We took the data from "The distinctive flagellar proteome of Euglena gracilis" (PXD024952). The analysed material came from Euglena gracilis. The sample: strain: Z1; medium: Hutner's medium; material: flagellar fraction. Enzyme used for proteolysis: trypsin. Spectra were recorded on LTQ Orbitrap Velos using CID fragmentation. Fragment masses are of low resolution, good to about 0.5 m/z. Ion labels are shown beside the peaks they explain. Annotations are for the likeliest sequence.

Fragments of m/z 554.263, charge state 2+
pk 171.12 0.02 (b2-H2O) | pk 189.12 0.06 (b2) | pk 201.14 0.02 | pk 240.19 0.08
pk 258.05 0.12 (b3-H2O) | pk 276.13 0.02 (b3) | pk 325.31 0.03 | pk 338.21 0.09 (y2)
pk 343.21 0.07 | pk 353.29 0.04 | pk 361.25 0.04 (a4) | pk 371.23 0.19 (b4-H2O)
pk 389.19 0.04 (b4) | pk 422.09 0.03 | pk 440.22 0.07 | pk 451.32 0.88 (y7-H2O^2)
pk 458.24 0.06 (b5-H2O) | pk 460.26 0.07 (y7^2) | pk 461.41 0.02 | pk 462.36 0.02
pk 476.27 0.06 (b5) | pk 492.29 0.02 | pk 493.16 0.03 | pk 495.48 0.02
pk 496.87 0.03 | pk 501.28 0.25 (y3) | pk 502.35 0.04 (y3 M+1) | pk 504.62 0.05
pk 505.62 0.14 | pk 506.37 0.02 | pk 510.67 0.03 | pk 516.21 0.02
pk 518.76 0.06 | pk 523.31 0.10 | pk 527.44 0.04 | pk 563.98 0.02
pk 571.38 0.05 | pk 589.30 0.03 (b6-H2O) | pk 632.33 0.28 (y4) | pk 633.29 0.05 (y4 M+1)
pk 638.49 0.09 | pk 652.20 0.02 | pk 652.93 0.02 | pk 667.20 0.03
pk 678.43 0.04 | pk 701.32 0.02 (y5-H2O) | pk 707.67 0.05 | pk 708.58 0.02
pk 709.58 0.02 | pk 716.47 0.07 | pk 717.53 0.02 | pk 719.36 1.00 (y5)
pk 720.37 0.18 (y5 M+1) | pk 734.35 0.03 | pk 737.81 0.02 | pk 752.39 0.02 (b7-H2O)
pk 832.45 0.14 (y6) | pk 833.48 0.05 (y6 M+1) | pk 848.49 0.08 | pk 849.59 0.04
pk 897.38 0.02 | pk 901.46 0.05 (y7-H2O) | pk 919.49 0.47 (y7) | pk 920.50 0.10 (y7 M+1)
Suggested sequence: STSISMYYR
Est. probability: 99%
PTMs: none
Chemical formula: C48H74N12O16S
Calculated mass: 1106.5066 Da
Bond coverage: 6 of 8